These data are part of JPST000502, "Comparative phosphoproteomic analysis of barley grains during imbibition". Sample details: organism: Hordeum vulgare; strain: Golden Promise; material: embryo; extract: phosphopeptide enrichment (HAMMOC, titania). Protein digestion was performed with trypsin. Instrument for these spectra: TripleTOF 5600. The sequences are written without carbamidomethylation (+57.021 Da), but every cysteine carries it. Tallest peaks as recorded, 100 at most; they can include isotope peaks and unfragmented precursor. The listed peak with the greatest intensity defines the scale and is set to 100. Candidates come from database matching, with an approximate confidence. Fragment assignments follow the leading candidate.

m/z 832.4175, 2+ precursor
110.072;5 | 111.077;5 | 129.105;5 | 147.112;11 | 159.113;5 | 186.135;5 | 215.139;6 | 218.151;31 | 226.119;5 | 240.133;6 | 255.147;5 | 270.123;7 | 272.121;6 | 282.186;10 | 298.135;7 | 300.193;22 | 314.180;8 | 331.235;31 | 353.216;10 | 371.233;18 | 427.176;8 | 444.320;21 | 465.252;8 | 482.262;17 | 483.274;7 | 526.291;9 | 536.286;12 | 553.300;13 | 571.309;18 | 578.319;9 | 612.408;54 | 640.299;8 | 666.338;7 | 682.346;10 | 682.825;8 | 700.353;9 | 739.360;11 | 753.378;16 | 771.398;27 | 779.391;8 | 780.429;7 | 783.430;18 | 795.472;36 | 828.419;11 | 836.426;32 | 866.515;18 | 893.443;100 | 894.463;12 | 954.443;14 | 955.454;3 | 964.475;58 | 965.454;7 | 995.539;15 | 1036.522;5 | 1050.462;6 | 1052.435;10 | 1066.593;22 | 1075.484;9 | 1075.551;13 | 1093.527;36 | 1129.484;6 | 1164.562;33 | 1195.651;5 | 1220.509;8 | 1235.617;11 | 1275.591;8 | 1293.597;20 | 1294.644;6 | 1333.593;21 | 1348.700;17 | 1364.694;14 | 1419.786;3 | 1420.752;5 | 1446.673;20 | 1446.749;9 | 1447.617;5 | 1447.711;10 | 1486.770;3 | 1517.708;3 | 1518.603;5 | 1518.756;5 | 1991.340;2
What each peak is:
147.112 → y(1) +K
218.151 → y(2) +A
331.235 → y(3) +I
444.320 → y(4) +L
612.408 → y(6) +PA
779.391 → y(7) +S[+79.9663]
836.426 → y(8) +G
893.443 → y(9) +G
964.475 → y(10) +A
1093.527 → y(11) +E
1164.562 → y(12) +A
1293.597 → y(13) +E
682.825 → y(14)++ +A
739.360 → y(15)++ +I
300.193 → b(3) +SVI
371.233 → b(4) +A
571.309 → b(6) +EA
700.353 → b(7) +E
771.398 → b(8) +A
828.419 → b(9) +G
1052.435 → b(11) +GS[+79.9663]
1220.509 → b(13) +PA
1333.593 → b(14) +L
1446.673 → b(15) +I
1517.708 → b(16) +A
795.472 → y(9)-H3PO4
866.515 → y(10)-H3PO4
995.539 → y(11)-H3PO4
1066.593 → y(12)-H3PO4
1195.651 → y(13)-H3PO4
1275.591 → y(13)-H2O
282.186 → b(3)-H2O
353.216 → b(4)-H2O
482.262 → b(5)-H2O
553.300 → b(6)-H2O
682.346 → b(7)-H2O
753.378 → b(8)-H2O
954.443 → b(11)-H3PO4
1235.617 → b(14)-H3PO4
1348.700 → b(15)-H3PO4
159.113 → a(2)
783.430 → precursor-H3PO4++
955.454 → b(11)-H3PO4 isotope
Leading candidate: SVIAEAEAGGS[+79.9663]PALIAK
Estimated confidence: 0.99
Modified residues: phosphorylation on S11; Monoisotopic mass: 1662.8230 Da; Precursor mass error: -1.5 ppm; Explained intensity: 76%; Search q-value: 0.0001; Observed mass: 1662.820 Da; Residues whose order the peaks leave open: S1-V2, P12-A13